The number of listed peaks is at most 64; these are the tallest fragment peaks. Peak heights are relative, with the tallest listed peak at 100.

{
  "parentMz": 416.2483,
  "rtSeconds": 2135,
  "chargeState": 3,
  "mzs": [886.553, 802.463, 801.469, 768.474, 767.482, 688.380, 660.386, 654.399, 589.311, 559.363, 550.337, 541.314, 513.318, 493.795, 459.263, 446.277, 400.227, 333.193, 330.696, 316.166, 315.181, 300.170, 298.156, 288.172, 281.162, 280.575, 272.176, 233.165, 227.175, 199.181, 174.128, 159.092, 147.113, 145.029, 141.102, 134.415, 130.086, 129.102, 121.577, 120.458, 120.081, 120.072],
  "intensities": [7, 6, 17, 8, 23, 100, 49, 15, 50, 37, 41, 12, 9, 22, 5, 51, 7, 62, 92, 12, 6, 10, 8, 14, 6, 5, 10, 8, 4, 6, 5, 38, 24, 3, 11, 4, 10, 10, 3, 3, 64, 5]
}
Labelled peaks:
y1 147.11
y2 333.19
y3 446.28
y4 559.36
y8 2+ 493.80
y9 2+ 550.34
b5 589.31
b6 688.38
b7 801.47
y1-H2O 129.10
y1-NH3 130.09
y2-H2O 315.18
y2-NH3 316.17
a2 233.17
a6 660.39
int IL-CO 199.18
int IL 227.18
int LW-CO 272.18
int LW 300.17
Imm-F 120.08
Imm-W 159.09
Possible identities:
#1 FLRDGVILWK: almost certain
Elemental formula: C61H95N15O13; Monoisotopic mass: 1245.7234 Da; Intensity explained: 72%; Cleavages seen: 7 of 9; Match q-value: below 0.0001; Protein: Translation initiation factor IF-2 (infB, A0A0D8FYI4); Protein positions: 861-870; Residues whose order the peaks leave open: R3-G5

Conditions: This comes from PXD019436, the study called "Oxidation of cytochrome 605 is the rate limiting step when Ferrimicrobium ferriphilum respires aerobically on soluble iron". The sample derives from Ferrimicrobium acidiphilum DSM 19497. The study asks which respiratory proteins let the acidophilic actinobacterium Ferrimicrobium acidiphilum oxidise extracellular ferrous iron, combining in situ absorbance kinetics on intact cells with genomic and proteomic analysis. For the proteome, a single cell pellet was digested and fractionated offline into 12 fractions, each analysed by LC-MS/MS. Conditions of this sample: strain: DSM 19497; material: cells. Digested with trypsin. The instrument in this experiment was Orbitrap Fusion; ions were fragmented by HCD.